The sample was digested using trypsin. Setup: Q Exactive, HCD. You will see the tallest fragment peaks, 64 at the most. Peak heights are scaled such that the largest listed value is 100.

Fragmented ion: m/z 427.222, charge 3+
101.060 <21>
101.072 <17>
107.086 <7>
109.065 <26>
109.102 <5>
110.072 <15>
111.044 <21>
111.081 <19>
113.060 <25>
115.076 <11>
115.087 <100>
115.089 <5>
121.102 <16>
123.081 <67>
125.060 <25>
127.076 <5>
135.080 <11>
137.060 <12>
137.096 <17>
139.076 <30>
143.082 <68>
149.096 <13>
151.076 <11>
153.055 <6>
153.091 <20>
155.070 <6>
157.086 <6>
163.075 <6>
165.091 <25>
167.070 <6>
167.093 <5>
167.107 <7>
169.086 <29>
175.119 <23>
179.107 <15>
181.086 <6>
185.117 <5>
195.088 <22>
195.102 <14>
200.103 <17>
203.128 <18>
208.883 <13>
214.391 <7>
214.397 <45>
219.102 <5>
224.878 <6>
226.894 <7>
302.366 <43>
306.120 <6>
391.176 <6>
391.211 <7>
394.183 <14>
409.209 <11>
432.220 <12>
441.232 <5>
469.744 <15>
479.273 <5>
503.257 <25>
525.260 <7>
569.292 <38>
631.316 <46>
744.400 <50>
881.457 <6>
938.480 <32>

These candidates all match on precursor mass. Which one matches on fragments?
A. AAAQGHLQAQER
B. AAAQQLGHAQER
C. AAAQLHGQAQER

Answer: A
b and y ion matches: 11 for A, 7 for B and 8 for C.

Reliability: high, 99%
Ions assigned: imm. Q = 101.07 | imm. H = 110.07 | a2 = 115.09 | b2 = 143.08 | y1 = 175.12 | internal-AQGH = 394.18 | y3 = 432.22 | y7(2+) = 441.23 | y8(2+) = 469.74 | y4 = 503.26 | y9-17(2+) = 525.26 | y10(2+) = 569.29 | y5 = 631.32 | y6 = 744.40 | y7 = 881.46 | y8 = 938.48